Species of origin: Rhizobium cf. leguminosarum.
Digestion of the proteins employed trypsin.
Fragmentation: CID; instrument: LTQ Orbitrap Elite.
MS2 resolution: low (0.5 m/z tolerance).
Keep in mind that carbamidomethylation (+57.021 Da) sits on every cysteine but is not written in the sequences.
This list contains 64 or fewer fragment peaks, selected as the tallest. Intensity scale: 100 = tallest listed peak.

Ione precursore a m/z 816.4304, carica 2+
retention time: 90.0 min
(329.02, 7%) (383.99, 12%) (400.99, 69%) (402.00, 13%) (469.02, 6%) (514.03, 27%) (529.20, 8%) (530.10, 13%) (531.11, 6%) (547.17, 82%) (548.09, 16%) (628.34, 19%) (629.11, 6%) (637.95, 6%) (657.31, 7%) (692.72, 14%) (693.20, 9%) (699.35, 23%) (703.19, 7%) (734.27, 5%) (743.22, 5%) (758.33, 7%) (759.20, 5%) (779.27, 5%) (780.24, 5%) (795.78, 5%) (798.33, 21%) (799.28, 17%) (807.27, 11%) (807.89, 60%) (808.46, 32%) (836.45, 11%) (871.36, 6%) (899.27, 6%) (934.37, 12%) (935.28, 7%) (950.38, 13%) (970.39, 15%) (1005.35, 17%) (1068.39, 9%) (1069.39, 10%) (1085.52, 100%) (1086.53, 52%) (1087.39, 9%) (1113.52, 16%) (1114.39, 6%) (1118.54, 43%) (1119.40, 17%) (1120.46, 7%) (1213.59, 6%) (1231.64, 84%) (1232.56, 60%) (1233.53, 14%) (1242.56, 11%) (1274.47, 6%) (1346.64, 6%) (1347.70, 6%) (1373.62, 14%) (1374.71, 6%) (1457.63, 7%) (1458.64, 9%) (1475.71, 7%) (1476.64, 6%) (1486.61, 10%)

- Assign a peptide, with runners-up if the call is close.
  REDIPFLVDQLMR, 99%

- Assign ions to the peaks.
  383.99: b3-NH3
400.99: b3
402.00: b3 M+1
514.03: b4
529.20: y4-H2O
530.10: y4-NH3
531.11: y4-NH3 M+1
547.17: y4
548.09: y4 M+1
743.22: y6-H2O
758.33: b6
807.27: precursor-H2O²⁺
871.36: b7
970.39: b8
1068.39: b9-NH3
1085.52: b9
1086.53: b9 M+1
1118.54: y9
1119.40: y9 M+1
1231.64: y10
1232.56: y10 M+1
1346.64: y11
1347.70: y11 M+1
1458.64: y12-NH3
1475.71: y12
1476.64: y12 M+1

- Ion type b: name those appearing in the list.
  b3, b4, b6, b7, b8 and b9.

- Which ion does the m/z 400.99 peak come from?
  The peak at m/z 400.99 comes from b3, that is, the first 3 residues (RED), charge 1+.